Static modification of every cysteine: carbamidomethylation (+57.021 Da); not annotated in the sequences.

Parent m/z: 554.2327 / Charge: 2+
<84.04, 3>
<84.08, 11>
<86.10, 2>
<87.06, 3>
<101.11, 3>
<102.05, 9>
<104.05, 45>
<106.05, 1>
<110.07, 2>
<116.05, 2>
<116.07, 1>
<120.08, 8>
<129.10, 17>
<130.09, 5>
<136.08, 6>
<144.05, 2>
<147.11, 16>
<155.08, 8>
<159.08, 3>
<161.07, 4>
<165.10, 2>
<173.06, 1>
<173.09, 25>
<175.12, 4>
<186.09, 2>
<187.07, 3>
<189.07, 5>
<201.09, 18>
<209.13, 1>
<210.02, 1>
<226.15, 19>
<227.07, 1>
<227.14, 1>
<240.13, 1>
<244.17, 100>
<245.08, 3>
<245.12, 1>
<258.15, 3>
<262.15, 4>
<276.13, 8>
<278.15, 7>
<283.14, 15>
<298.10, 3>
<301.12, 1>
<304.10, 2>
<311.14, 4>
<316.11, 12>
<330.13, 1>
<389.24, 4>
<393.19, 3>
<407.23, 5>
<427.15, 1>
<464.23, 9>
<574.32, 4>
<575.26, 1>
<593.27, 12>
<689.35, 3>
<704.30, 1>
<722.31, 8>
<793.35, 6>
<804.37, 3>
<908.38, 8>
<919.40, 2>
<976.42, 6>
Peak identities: y1+ at 147.11, y3+ at 389.24, y5+ at 574.32, y6+ at 689.35, y7+ at 804.37, y8+ at 919.40, y9+ at 976.42, b2+ at 189.07, b3+ at 304.10, y1-H2O+ at 129.10, y1-NH3+ at 130.09, y2-H2O+ at 258.15, a2+ at 161.07, DGQ internal at 301.12, immonium E-H2O at 84.04, immonium K-NH3 at 84.08, immonium L/I at 86.10, immonium K at 101.11, immonium E at 102.05, immonium M at 104.05
Match: MGDDDGQLEK (prob. 0.95)
Modifications: none
Formula: C43H70N12O20S
Calculated mass: 1106.4550 Da
Precursor neutral mass: 1106.451 Da
Order not shown by the fragments: G6-Q7, L8-E9

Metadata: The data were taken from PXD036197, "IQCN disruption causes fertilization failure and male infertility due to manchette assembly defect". Sample organism: Mus musculus. Cleaved with trypsin. Instrument | Q Exactive HF. Multiply charged fragments may be listed at their singly charged m/z, since the data were charge-deconvoluted.